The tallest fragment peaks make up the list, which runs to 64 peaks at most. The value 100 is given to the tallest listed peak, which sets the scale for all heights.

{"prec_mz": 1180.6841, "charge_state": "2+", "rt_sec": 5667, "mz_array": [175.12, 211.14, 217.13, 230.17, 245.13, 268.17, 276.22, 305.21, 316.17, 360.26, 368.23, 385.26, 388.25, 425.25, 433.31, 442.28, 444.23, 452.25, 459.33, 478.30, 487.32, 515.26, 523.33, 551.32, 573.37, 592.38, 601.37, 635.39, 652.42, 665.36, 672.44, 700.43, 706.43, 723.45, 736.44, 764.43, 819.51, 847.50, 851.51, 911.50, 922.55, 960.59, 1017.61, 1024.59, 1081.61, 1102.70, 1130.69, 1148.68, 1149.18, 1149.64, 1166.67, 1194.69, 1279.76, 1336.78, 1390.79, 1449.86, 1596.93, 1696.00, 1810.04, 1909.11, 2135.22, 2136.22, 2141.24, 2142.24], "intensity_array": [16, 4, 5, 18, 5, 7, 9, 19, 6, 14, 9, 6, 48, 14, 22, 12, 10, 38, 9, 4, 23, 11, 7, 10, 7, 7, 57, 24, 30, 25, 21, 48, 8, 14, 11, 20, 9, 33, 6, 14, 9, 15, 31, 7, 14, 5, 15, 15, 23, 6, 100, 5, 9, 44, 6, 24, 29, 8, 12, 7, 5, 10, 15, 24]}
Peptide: [+304.2071]-M[+15.9949]VNVFLGIPFAQAPLGPLR (prob. 99%)
Modified residues: a TMTpro tag on the N-terminus and oxidation on M1
Protein match: Carboxylesterase 3A (Ces3a, Q63880)
Residues the ladder does not order: P9-F10, P14-L15, P17-L18
Fragment assignments: [(1166.67, "y(11)"), (601.37, "b(3)-CH4SO"), (700.43, "b(4)-CH4SO"), (1336.78, "y(13)"), (452.25, "b(1)"), (847.50, "b(5)-CH4SO"), (1017.61, "b(7)-CH4SO"), (652.42, "y(6)"), (1596.93, "y(15)"), (665.36, "b(3)"), (1449.86, "y(14)"), (635.39, "y(6)-NH3"), (487.32, "b(2)-CH4SO"), (1149.18, "prec-CH4SO²⁺+i"), (764.43, "b(4)"), (305.21, "whole tag"), (175.12, "y(1)"), (1130.69, "b(8)-CH4SO"), (960.59, "b(6)-CH4SO"), (1148.68, "prec-CH4SO²⁺"), (425.25, "y(4)-NH3"), (1081.61, "b(7)"), (911.50, "b(5)"), (723.45, "y(7)"), (1810.04, "y(17)"), (442.28, "y(4)"), (736.44, "a(4)"), (515.26, "internal PFAQA"), (551.32, "b(2)"), (444.23, "internal PFAQ"), (922.55, "y(9)"), (1279.76, "y(12)"), (368.23, "y(3)-NH3"), (1696.00, "y(16)"), (706.43, "y(7)-NH3"), (268.17, "internal GIP"), (523.33, "a(2)"), (1024.59, "b(6)"), (1909.11, "y(18)"), (1149.64, "y(11)-NH3"), (316.17, "internal PFA"), (851.51, "y(8)"), (385.26, "y(3)"), (1194.69, "b(8)"), (217.13, "internal PF-CO"), (245.13, "internal PF"), (478.30, "internal PLGPL"), (211.14, "internal IP")]

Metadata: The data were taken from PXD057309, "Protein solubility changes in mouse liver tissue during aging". In terms of species, the sample is from Mus musculus. Liver fractions run on short gels, in-gel trypsin digestion, TMT 18-plex labelling, pooled, basic pH reverse-phase offline fractionation, nano C18 acidic LC-MS/MS (90 min) in data-dependent HCD mode. Conditions of this sample: run type: fraction series; material: liver; fraction: 40. The proteins underwent trypsin digestion. Run on Orbitrap Exploris 480, fragmented with HCD.